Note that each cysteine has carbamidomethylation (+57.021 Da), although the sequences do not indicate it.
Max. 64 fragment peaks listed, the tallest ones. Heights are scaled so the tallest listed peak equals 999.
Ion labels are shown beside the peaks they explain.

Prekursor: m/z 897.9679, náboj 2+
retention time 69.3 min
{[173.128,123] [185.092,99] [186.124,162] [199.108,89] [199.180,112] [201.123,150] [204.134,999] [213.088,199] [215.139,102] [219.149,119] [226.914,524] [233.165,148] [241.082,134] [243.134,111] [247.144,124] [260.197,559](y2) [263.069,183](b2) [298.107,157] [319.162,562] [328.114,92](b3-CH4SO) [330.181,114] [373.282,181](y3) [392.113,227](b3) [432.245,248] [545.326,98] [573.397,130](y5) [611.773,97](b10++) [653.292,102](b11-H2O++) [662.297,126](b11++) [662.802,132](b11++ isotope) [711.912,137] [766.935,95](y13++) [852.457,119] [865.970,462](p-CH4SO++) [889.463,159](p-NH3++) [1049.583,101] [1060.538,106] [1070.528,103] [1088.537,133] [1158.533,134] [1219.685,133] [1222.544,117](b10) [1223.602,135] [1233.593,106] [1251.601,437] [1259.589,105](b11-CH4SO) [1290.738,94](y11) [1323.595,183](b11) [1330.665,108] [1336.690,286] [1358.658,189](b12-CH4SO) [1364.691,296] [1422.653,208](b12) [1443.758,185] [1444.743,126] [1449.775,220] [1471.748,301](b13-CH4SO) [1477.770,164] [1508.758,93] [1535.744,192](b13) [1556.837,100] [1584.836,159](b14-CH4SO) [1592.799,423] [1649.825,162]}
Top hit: M[Oxidation]DELQ[Deamidated]LFRGDTVLLK (favoured)

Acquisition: The proteins underwent trypsin digestion. The fragmentation method was HCD, and the measurements were made on Orbitrap Exploris 480.